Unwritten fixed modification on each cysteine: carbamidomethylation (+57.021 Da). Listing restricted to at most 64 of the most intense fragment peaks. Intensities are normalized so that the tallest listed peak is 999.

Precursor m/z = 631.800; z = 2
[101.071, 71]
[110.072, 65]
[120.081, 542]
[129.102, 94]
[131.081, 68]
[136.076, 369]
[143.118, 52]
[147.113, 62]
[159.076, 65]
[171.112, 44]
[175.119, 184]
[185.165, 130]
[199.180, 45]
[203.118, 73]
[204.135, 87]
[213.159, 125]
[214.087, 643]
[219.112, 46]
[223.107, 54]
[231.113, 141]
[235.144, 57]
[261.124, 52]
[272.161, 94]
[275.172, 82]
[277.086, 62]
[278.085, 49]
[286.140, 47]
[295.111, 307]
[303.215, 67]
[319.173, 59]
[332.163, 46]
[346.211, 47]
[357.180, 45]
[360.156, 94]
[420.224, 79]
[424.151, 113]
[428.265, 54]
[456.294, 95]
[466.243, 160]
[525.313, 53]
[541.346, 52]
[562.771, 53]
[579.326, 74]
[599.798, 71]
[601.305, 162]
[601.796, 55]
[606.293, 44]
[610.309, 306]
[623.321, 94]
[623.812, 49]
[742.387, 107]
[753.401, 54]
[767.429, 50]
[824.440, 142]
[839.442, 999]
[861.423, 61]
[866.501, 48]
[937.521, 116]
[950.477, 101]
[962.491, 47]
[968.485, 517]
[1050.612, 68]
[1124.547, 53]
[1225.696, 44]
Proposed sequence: FM[Oxidation]EPYIFGSR
Confidence: 99%
PTMs: oxidation on M2
Elemental formula: C59H83N13O16S
Intensity explained: 50%
Bonds covered: 7 of 9
Source protein: Small ribosomal subunit protein uS2m (MRPS2, Q9Y399)
Location: 101-110
Measured neutral mass: 1261.585 Da
Residues whose order the peaks leave open: F1-M2, G8-S9
Peak labels:
120.081,imm(F)
136.076,imm(Y)
175.119,y1
231.113,b2-CH4SO
261.124,int PY
277.086,int M[Oxidation]E
295.111,b2
319.173,y3
360.156,b3-CH4SO
420.224,y7²⁺
424.151,b3
466.243,y4
579.326,y5
599.798,prec-CH4SO²⁺
742.387,y6
839.442,y7
950.477,y8-H2O
968.485,y8

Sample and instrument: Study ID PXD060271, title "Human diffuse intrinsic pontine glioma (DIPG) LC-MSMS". This one is from Homo sapiens. Sample details: material: cells; extract: anti-Flag immunoprecipitation. Protease for the digest: trypsin. Data were collected with HCD fragmentation on Q Exactive HF.